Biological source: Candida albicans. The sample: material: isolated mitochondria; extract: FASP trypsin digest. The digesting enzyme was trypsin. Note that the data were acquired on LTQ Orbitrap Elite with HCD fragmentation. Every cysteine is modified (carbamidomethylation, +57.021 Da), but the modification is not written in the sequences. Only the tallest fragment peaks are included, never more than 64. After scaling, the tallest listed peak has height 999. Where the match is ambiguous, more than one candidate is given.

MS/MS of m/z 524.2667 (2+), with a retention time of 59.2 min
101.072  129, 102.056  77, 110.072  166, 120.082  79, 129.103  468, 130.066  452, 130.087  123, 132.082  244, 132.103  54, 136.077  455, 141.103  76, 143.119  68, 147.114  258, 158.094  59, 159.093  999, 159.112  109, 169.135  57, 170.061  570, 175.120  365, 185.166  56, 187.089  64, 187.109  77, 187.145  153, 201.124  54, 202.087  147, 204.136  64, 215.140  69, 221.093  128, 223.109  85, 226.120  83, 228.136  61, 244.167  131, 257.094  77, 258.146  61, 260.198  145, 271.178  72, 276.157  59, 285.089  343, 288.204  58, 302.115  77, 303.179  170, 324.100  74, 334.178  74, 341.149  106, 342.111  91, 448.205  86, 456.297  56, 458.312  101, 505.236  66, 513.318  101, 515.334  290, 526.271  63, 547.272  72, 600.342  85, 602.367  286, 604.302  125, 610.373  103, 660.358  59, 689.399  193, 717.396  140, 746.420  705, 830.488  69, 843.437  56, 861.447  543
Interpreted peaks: 175.120 y1+ +R, 288.204 y2+ +I, 458.312 y4+ +GL, 515.334 y5+ +G, 602.367 y6+ +S, 689.399 y7+ +S, 746.420 y8+ +G, 861.447 y9+ +D, 302.115 b2+ +WD, 158.094 y1-NH3+, 271.178 y2-NH3+, 843.437 y9-H2O+, 228.136 int(GGL), 159.093 W immonium
Plausible peptides:
  WDGSSGGLIR: 0.99
From protein: Proteasome subunit beta (PRE3, A0A1D8PK85) | Residues: 187-196 | Species: Candida albicans | Measured neutral mass: 1046.519 Da | Stretches of unproven order: G7-L8